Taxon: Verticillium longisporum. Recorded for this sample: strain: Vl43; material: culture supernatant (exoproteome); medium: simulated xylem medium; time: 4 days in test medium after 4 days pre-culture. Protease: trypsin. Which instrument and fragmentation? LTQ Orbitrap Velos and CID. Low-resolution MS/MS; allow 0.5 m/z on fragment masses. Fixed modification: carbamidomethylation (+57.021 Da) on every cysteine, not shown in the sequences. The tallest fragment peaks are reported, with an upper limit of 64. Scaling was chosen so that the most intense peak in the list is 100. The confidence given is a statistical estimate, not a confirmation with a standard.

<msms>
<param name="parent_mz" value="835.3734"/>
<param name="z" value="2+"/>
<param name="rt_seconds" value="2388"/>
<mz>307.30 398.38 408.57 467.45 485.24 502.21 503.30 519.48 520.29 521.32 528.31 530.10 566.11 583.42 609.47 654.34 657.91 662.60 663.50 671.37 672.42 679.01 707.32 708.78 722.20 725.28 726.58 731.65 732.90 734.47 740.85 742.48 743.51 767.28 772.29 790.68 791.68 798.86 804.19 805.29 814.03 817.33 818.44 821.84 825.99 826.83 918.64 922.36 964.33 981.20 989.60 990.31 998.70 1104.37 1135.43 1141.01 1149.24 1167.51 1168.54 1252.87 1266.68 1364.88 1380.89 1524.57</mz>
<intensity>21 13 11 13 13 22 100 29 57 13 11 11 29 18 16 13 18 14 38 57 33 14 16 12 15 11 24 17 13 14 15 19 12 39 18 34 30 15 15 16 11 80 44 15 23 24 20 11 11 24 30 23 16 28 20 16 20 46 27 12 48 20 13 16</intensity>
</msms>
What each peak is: 307.30 -> y2 +CK, 503.30 -> y4 +PV, 671.37 -> y6 +PA, 742.48 -> y7 +A, 989.60 -> y9 +SC, 1104.37 -> y10 +D, 609.47 -> y11++ +L, 726.58 -> y13++ +FS, 566.11 -> b5, 1167.51 -> b11, 485.24 -> y4-H2O, 654.34 -> y6-NH3, 663.50 -> b6-H2O, 672.42 -> y6 isotope, 1168.54 -> b11 isotope
Interpretation: MSFSLDSCAPAPVCK [0.99]
Formula: C70H112N18O23S3
Precursor error: +0.8 ppm
Intensity explained: 33%
Backbone bonds with an ion: 8 of 14
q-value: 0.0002